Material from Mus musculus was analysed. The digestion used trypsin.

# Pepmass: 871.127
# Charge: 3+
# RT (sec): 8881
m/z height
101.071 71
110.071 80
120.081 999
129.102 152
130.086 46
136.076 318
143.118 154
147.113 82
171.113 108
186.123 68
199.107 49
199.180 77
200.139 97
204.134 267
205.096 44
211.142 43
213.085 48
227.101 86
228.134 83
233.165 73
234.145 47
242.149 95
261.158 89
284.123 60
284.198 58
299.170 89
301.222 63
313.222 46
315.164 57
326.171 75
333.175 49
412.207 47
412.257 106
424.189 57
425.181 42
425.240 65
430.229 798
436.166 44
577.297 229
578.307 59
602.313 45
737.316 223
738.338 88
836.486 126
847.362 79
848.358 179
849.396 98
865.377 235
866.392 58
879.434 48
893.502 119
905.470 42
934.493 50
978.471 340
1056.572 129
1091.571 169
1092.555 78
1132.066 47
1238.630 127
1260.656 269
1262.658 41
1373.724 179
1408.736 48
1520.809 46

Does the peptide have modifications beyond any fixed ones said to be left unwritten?
Yes, record carbamidomethylation on C18.

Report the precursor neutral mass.
It comes to 2610.359 Da, via (m/z − 1.00728) × 3.

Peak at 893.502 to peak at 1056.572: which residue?
Gap: 163.070 | Match: tyrosine (Y) | Residue mass: 163.063

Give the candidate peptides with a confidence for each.
LGLQPDLVGYFGLFLIQC[+57.0215]FPEGK, firm, 99%

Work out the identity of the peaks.
101.071 is immonium Q, 120.081 is immonium F, 129.102 is y1-H2O, 130.086 is y1-NH3, 136.076 is immonium Y, 143.118 is a2, 147.113 is y1, 171.113 is b2, 186.123 is y2-H2O, 199.107 is int PE-CO, 204.134 is y2, 205.096 is int FG, 213.085 is int PD, 227.101 is int PE, 233.165 is int LF-CO, 242.149 is int LQ, 261.158 is int LF, 284.123 is int PEG, 284.198 is b3, 299.170 is int GLQ, 315.164 is y3-H2O, 326.171 is int PDL, 333.175 is y3, 412.257 is b4, 424.189 is y7-H2O^2+, 425.181 is int GYFG, 425.240 is int PDLV, 430.229 is y4, 436.166 is int QC[+57.0215]F, 577.297 is y5, 737.316 is y6, 836.486 is b8, 847.362 is y7-H2O, 848.358 is y7-NH3, 865.377 is y7, 879.434 is y15-H2O^2+, 893.502 is b9, 978.471 is y8, 1056.572 is b10, 1091.571 is y9, 1238.630 is y10, 1260.656 is b12, 1373.724 is b13, 1408.736 is y12, 1520.809 is b14

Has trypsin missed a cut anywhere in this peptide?
No missed sites.

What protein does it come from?
Sorting nexin-31 (Snx31, Q6P8Y7), residues 150 to 172.

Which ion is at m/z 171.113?
The signal at m/z 171.113 is annotated b2: the first 2 residues (LG), charge 1+.

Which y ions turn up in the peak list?
y1, y2, y3, y4, y5, y6, y7, y8, y9, y10 and y12.